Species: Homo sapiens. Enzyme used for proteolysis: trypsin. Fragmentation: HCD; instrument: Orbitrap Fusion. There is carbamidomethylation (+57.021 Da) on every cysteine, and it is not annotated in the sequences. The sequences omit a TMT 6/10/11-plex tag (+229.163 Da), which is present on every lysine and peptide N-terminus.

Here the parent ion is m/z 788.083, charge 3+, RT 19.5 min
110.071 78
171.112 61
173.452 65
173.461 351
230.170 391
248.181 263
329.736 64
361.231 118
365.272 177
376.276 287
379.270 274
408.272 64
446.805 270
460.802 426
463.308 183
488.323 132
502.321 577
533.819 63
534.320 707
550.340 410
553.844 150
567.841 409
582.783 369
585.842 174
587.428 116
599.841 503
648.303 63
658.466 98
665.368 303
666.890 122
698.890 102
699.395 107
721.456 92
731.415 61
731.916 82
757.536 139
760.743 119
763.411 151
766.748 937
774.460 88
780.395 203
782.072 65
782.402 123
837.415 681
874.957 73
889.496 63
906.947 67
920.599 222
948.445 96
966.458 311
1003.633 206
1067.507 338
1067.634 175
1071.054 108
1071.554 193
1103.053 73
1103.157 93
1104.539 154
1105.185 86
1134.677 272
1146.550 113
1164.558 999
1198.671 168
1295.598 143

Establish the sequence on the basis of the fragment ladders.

The neutral mass is 2361.227 Da for the 3+ precursor at m/z 788.083.

Reading from the C-terminal end, the y series starts at water plus a proton (19.018):
y1 376.276: +357.258 = K(+229.16)
y2 463.308: +87.032 = S
y3 550.340: +87.032 = S
y4 665.368: +115.028 = D
y5 780.395: +115.027 = D
y6 837.415: +57.020 = G
y7 966.458: +129.043 = E
y8 1067.507: +101.049 = T
y9 1164.558: +97.051 = P
y10 1295.598: +131.040 = M
Step from the last y ion to MH+: 1066.64 = an unread stretch

b ions: N-terminus first, starting mass one proton (1.007):
b1 587.428: +586.421 = K(+229.16) with the terminal +229.16
b2 658.466: +71.038 = A
b3 757.536: +99.070 = V
b4 920.599: +163.063 = Y
b5 1067.634: +147.035 = M(+15.99)
b6 1198.671: +131.037 = M

The matched sequence, KAVYM(ox)MPTEGDDSSK, has a theoretical mass of 2361.216 Da.

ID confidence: secure
Assigned peaks: 171.112 = internal AV | 230.170 = whole tag | 329.736 = b2²⁺ | 376.276 = y1 | 379.270 = b3²⁺ | 460.802 = b4²⁺ | 463.308 = y2 | 534.320 = b5²⁺ | 550.340 = y3 | 582.783 = y9²⁺ | 587.428 = b1 | 599.841 = b6²⁺ | 648.303 = y10²⁺ | 658.466 = b2 | 665.368 = y4 | 698.890 = b8²⁺ | 699.395 = b8²⁺+i | 757.536 = b3 | 763.411 = b9²⁺ | 766.748 = parent-CH4SO³⁺ | 780.395 = y5 | 782.072 = parent-H2O³⁺ | 782.402 = parent-NH3³⁺ | 837.415 = y6 | 906.947 = b12²⁺ | 920.599 = b4 | 948.445 = y7-H2O | 966.458 = y7 | 1003.633 = b5-CH4SO | 1067.507 = y8 | 1067.634 = b5 | 1134.677 = b6-CH4SO | 1146.550 = y9-H2O | 1164.558 = y9 | 1198.671 = b6 | 1295.598 = y10